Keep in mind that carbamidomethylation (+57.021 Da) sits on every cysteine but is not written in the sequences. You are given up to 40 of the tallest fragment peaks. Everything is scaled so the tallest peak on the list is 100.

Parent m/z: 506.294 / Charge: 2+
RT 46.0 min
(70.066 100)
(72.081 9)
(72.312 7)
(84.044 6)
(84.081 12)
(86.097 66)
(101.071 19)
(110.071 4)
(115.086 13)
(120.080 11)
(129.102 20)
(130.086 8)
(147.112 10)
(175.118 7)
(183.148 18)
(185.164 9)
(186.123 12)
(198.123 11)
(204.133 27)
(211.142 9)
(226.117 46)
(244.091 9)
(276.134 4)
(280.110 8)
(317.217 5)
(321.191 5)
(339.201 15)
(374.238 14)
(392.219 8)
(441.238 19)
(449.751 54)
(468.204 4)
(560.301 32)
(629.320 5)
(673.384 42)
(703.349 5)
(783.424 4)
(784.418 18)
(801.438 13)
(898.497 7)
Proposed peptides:
#1 LPQLGEGLGK	0.99
Mods: none
Chemical formula: C45H78N12O14
Theoretical neutral mass: 1010.5760 Da
Share of listed intensity explained: 87%
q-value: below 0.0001
Protein match: Sec-independent protein translocase protein TatA (tatA, A0A0K2GJJ9)
Observed mass: 1010.573 Da
Order taken from the database: G5-E6
Explained peaks: 147.11: y1 | 204.13: y2 | 317.22: y3 | 374.24: y4 | 560.30: y6 | 673.38: y7 | 801.44: y8 | 898.50: y9 | 449.75: y9^2+ | 211.14: b2 | 339.20: b3 | 129.10: y1-18 | 130.09: y1-17 | 186.12: y2-18 | 784.42: y8-17 | 392.22: y8-18^2+ | 441.24: y9-17^2+ | 321.19: b3-18 | 183.15: a2 | 198.12: internal-PQ-28 | 226.12: internal-PQ | 244.09: internal-GEG | 70.07: P immonium | 84.04: E-18 immonium | 84.08: K-17 immonium | 86.10: L/I immonium | 101.07: Q immonium

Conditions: Derived from Nitrospira moscoviensis. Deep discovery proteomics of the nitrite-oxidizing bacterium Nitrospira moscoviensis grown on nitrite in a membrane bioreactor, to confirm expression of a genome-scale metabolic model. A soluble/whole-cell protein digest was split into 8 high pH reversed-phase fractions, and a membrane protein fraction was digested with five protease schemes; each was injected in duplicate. Sample conditions: run type: fraction series; strain: M-1; genome: NZ_CP011801.1; material: cells; medium: NOB mineral salts medium with nitrite; setting: membrane bioreactor, steady state; extract: soluble protein fraction, high pH reversed-phase fractionated; fraction: high pH fraction 8. Digest: trypsin. The instrument used was Q Exactive.